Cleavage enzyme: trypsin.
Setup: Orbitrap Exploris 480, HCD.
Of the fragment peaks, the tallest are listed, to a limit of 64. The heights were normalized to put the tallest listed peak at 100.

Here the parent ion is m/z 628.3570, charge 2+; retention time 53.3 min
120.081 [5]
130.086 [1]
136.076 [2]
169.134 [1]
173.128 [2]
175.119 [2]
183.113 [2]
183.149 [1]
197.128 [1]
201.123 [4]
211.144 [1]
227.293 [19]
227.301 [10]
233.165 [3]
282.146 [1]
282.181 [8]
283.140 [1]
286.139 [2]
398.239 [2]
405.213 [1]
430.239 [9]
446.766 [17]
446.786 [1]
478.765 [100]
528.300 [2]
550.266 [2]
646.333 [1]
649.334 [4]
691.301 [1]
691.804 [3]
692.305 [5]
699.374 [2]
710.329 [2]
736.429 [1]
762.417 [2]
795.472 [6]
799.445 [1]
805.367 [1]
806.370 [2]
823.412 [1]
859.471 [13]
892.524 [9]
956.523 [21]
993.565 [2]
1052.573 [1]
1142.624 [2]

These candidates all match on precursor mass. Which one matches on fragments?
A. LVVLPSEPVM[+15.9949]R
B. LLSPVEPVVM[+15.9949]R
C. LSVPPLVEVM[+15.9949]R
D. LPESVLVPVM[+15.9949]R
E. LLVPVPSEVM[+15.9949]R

C. The matched b and y ions number 2 for A, 3 for B, 11 for C, 3 for D and 3 for E.

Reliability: 0.99
Peak annotations: 169.134 (int(VP-CO)) | 173.128 (a(2)) | 175.119 (y(1)) | 183.113 (b(2)-H2O) | 183.149 (int(PL-CO)) | 197.128 (int(VP)) | 201.123 (b(2)) | 211.144 (int(PL)) | 282.181 (b(3)-H2O) | 398.239 (y(7)-CH4SO++) | 430.239 (y(7)++) | 446.766 (y(8)-CH4SO++) | 478.765 (y(8)++) | 528.300 (y(9)++) | 550.266 (y(4)) | 649.334 (y(5)) | 762.417 (y(6)) | 795.472 (y(7)-CH4SO) | 859.471 (y(7)) | 892.524 (y(8)-CH4SO) | 956.523 (y(8)) | 1142.624 (y(10))